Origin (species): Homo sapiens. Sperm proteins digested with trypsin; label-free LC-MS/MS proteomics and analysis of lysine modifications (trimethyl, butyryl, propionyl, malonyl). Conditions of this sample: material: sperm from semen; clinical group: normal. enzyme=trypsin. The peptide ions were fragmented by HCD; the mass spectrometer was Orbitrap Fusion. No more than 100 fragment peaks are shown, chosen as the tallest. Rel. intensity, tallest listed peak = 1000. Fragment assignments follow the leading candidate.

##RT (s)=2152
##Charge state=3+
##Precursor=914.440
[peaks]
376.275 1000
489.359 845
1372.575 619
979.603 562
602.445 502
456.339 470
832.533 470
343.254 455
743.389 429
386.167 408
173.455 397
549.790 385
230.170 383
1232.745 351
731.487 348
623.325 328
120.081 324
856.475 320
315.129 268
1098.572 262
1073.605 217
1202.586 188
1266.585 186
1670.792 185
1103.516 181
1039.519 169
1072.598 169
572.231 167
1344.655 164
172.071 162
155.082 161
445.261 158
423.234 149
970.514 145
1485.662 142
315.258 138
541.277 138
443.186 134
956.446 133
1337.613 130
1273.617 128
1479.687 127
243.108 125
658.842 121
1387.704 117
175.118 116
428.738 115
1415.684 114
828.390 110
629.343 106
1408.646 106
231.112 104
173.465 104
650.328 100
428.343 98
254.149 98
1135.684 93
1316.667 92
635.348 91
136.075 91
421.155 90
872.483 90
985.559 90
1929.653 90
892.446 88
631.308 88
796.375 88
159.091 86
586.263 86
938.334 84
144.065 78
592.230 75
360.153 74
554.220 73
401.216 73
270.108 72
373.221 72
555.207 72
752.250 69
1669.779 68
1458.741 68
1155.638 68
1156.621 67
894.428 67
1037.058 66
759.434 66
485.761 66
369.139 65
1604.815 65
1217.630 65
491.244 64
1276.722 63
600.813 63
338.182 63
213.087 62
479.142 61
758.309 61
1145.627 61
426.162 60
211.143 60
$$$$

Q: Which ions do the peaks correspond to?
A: y1 (376.275), y2 (489.359), y3 (602.445), y4 (731.487), y5 (832.533), y6 (979.603), y8 (1135.684), y9 (1232.745), b1 (144.065), b3 (315.129), b4 (386.167), b5 (443.186), b6 (572.231), b7 (758.309), b4-NH3 (369.139), b5-NH3 (426.162), b6-H2O (554.220), b6-NH3 (555.207), int(GNA) (243.108), int(PGV) (254.149), int(DPG) (270.108), int(PGVF) (401.216), int(C[+57.0215]LM[+15.9949]) (421.155), int(M[+15.9949]ESD) (479.142), int(PGVFTE) (631.308), F immonium (120.081), W immonium (159.091), whole tag (230.170)

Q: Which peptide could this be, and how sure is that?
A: {"[+42.0106]-TGNAGEWC[+57.0215]LM[+15.9949]ESDPGVFTELIK[+229.1629]": "secure, 99%"}

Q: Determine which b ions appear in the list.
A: b1, b3, b4, b5, b6 and b7.